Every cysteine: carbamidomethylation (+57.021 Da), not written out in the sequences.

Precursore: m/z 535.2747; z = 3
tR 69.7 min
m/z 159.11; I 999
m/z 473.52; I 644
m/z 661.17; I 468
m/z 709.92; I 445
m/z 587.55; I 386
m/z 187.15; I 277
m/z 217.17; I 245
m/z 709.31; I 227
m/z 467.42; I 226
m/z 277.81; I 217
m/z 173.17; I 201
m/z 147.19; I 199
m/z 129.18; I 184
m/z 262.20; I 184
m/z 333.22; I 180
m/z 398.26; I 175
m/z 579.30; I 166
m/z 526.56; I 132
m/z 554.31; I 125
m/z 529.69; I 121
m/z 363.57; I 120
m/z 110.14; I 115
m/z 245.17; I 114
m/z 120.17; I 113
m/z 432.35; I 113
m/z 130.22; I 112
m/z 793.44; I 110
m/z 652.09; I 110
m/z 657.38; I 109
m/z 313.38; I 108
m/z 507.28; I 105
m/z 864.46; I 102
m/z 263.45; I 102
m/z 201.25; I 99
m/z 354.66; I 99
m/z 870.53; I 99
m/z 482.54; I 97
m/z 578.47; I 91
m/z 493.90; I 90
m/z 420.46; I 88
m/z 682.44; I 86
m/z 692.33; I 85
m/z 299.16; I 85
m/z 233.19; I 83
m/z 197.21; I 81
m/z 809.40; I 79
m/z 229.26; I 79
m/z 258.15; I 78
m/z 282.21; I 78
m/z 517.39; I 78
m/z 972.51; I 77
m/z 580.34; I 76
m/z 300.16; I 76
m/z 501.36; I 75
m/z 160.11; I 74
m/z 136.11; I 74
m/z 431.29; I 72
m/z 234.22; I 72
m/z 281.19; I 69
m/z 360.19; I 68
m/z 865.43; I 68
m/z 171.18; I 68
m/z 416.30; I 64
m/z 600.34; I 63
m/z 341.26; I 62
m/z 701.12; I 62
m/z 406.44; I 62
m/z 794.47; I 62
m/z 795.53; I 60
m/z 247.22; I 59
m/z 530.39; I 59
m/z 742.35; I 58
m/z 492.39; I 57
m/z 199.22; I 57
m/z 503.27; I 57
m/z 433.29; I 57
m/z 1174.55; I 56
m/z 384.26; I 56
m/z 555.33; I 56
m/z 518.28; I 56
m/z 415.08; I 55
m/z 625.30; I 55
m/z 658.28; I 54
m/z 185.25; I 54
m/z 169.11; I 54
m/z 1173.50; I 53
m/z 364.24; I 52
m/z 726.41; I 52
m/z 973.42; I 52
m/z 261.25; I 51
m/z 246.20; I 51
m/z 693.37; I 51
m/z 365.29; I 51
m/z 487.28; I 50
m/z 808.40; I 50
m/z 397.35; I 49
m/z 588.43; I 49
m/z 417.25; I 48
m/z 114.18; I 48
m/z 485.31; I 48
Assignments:
| m/z | ion |
|---|---|
| 147.19 | y1 +K |
| 262.20 | y2 +D |
| 333.22 | y3 +A |
| 432.35 | y4 +V |
| 579.30 | y5 +F |
| 692.33 | y6 +L |
| 793.44 | y7 +T |
| 864.46 | y8 +A |
| 501.36 | y9^2+ +H |
| 587.55 | y11^2+ +DG |
| 661.17 | y12^2+ +F |
| 709.31 | y13^2+ +P |
| 473.52 | y13^3+ |
| 187.15 | b2 +SV |
| 431.29 | b4 +PF |
| 129.18 | y1-18 |
| 245.17 | y2-17 |
| 652.09 | y12-18^2+ |
| 169.11 | b2-18 |
| 159.11 | a2 |
| 110.14 | imm H |
| 120.17 | imm F |
| 580.34 | y5 iso1 |
| 794.47 | y7 iso1 |
| 865.43 | y8 iso1 |
Top hit: SVPFDGHATLFVADK
Certainty: high, 99%
Chemical formula: C74H110N18O22 | Share of listed intensity explained: 44% | Residues the ladder does not order: S1-V2, D5-G6

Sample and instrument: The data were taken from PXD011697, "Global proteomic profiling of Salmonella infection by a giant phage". Proteolysis: trypsin. Source instrument: Orbitrap Fusion Lumos. The fragment scans are low resolution (about ±0.5 m/z).